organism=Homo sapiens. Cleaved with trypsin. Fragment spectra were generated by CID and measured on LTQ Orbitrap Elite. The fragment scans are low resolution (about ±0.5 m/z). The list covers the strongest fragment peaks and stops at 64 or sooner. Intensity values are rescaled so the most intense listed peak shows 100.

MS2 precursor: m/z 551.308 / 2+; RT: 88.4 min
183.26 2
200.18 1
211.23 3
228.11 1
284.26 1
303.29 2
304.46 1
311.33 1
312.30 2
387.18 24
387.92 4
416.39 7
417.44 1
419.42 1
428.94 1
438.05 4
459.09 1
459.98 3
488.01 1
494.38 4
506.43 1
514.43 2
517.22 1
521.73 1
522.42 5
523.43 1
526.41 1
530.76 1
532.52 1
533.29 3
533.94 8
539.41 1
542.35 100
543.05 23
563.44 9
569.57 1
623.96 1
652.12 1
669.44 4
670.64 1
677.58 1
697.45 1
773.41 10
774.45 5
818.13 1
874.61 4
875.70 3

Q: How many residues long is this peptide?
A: Its length is 9 residues.

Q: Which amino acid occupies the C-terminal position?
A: F (phenylalanine).

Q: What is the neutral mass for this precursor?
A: From (m/z − 1.00728) × 2 we get 1100.601 Da.

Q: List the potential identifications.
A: QVTPLFIHF
How sure: almost certain, 98%

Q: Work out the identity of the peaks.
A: 416.39 y3, 563.44 y4, 773.41 y6, 387.18 y6^2+, 874.61 y7, 438.05 y7^2+, 211.23 b2-17, 312.30 b3-17, 522.42 b5-17, 669.44 b6-17, 542.35 prec-18^2+, 417.44 y3 iso1, 523.43 b5-17 iso1, 670.64 b6-17 iso1, 774.45 y6 iso1